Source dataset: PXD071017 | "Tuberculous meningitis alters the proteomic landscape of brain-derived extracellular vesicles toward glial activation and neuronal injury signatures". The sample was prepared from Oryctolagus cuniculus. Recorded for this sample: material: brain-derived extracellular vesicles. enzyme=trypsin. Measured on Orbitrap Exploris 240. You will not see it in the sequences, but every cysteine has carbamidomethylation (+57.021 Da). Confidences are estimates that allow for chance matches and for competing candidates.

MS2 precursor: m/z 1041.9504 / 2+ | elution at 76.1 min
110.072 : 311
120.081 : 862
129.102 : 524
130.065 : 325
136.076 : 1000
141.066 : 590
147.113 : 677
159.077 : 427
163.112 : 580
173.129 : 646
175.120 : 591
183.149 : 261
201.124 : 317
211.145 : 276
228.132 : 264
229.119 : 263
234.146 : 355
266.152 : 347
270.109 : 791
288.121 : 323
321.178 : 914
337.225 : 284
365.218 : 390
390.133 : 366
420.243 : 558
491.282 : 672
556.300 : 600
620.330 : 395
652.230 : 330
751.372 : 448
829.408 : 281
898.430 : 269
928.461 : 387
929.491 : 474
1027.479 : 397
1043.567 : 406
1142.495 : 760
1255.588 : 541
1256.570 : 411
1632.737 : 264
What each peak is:
m/z 147.113: y1
m/z 234.146: y2
m/z 321.178: y3
m/z 420.243: y4
m/z 491.282: y5
m/z 620.330: y6
m/z 751.372: y7
m/z 898.430: y8
m/z 1027.479: y9
m/z 1142.495: y10
m/z 1255.588: y11
m/z 1632.737: y14
m/z 159.077: b2
m/z 288.121: b3
m/z 129.102: y1-H2O
m/z 141.066: b2-H2O
m/z 270.109: b3-H2O
m/z 201.124: internal LD-CO
m/z 229.119: internal LD
m/z 120.081: F immonium
m/z 136.076: Y immonium
Leading candidate: GTEYDDFLDEFMEAVSSK
Estimated probability: 99%
Modifications: none
Calculated monoisotopic mass: 2081.8776 Da
Mass error: +4.2 ppm
Cleavages seen: 14 of 17
Measured neutral mass: 2081.886 Da